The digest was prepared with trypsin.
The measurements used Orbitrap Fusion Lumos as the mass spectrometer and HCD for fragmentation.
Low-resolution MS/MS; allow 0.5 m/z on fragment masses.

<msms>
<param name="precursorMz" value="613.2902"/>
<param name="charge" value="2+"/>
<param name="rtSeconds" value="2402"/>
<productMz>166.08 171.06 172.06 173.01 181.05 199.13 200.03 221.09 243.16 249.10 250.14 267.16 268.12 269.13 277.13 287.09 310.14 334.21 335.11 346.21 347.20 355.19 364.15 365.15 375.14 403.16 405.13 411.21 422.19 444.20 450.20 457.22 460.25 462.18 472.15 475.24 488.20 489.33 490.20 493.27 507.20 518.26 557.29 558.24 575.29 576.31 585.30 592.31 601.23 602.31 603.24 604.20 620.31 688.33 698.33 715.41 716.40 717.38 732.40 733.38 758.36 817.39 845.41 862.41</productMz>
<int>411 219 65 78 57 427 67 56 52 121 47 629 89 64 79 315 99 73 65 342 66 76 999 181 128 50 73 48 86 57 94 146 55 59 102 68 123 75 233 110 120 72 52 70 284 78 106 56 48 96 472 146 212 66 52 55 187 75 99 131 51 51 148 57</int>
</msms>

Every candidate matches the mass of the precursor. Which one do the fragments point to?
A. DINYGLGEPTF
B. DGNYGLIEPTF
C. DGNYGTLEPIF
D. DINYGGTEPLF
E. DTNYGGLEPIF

(B)
Matched b and y fragment ions: 6 for A, 11 for B, 5 for C, 2 for D and 2 for E.

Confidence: firm, 99%
Identified fragments: y1+ at 166.08, y2+ at 267.16, y3+ at 364.15, y4+ at 493.27, b2+ at 173.01, b3+ at 287.09, b4+ at 450.20, b5+ at 507.20, b6+ at 620.31, b7+ at 733.38, b8+ at 862.41, y2-H2O+ at 249.10, y3-H2O+ at 346.21, y4-H2O+ at 475.24, y7-H2O+ at 758.36, b5-NH3+ at 490.20, b6-H2O+ at 602.31, b6-NH3+ at 603.24, b7-H2O+ at 715.41, b7-NH3+ at 716.40, b8-NH3+ at 845.41, a4+ at 422.19, a6+ at 592.31, y3+ 13C at 365.15, b7-NH3+ 13C at 717.38